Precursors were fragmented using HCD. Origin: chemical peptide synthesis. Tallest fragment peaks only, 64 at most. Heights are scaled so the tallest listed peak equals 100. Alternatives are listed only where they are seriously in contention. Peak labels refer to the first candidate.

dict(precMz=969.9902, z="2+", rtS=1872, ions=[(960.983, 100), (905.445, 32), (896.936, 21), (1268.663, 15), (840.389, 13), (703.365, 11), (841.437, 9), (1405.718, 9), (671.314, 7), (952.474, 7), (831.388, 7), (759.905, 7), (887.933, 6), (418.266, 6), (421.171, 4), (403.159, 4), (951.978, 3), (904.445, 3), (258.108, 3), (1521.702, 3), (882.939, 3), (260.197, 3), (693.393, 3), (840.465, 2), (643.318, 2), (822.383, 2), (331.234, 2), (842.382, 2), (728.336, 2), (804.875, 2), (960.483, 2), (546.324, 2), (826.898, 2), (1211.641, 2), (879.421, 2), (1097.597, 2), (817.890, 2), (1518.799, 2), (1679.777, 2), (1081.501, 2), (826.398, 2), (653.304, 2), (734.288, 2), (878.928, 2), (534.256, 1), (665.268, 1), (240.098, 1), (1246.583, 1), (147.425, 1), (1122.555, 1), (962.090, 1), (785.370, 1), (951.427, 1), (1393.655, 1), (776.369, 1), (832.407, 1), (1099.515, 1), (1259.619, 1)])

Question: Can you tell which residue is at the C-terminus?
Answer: Lysine [K].

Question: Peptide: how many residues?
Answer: Peptide length = 16 residues.

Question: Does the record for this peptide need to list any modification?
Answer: No.

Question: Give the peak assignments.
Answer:
260.197	y(2)
331.234	y(3)
418.266	y(4)
546.324	y(5)
693.393	y(6)
840.465	y(7)
1097.597	y(9)
1211.641	y(10)
1268.663	y(11)
1405.718	y(12)
703.365	y(12) 2+
1518.799	y(13)
759.905	y(13) 2+
841.437	y(14) 2+
258.108	b(2)
421.171	b(3)
534.256	b(4)
671.314	b(5)
728.336	b(6)
842.382	b(7)
1099.515	b(9)
1246.583	b(10)
1393.655	b(11)
1521.702	b(12)
804.875	b(13) 2+
1679.777	b(14)
840.389	b(14) 2+
896.936	b(15) 2+
240.098	b(2)-H2O
403.159	b(3)-H2O
653.304	b(5)-H2O
1081.501	b(9)-H2O
831.388	b(14)-H2O 2+
887.933	b(15)-H2O 2+
643.318	a(5)
960.983	parent-H2O 2+

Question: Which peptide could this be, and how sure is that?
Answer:
  EQYLHGNKEFFQSAIK - firm, 99%

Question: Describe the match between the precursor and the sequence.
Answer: The calculated m/z equals 969.9891; accordingly, the error equals +1.2 ppm.

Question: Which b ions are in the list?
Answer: b2, b3, b4, b5, b6, b7, b9, b10, b11, b12, b13, b14 and b15.

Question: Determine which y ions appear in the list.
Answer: y2, y3, y4, y5, y6, y7, y9, y10, y11, y12, y13 and y14.

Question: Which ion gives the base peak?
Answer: The peak at m/z 960.983 belongs to parent-H2O 2+, i.e. the whole peptide after loss of water.